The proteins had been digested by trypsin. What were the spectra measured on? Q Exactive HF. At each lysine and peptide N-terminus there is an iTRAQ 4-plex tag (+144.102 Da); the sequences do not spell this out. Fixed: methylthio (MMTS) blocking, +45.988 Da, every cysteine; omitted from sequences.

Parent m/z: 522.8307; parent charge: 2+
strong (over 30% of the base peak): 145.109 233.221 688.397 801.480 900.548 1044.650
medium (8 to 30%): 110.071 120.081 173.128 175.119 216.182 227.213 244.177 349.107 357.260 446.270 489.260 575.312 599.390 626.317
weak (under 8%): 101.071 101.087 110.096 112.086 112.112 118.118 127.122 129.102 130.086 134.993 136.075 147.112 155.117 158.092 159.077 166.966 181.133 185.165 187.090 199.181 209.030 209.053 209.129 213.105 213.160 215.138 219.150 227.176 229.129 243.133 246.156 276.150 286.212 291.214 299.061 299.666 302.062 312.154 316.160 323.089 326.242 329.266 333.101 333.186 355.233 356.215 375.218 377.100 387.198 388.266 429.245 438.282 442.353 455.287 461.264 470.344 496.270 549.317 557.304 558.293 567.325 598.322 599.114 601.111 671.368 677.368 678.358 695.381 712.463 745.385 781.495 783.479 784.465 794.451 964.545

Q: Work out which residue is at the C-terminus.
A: R, that is, arginine.

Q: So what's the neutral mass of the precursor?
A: It comes to 1043.647 Da, via (m/z − 1.00728) × 2.

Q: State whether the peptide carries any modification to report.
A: No, nothing to report.

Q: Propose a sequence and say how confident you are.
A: VILELSAR
Match confidence: 95%

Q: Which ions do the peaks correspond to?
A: 112.086 (imm R-17), 145.109 (whole tag), 158.092 (y1-17), 175.119 (y1), 216.182 (a1), 229.129 (y2-17), 244.177 (b1), 246.156 (y2), 316.160 (y3-17), 329.266 (a2), 333.186 (y3), 356.215 (int ILE), 357.260 (b2), 429.245 (y4-17), 442.353 (a3), 446.270 (y4), 470.344 (b3), 557.304 (y5-18), 558.293 (y5-17), 575.312 (y5), 599.390 (b4), 671.368 (y6-17), 688.397 (y6), 712.463 (b5), 781.495 (b6-18), 801.480 (y7), 1044.650 (precursor)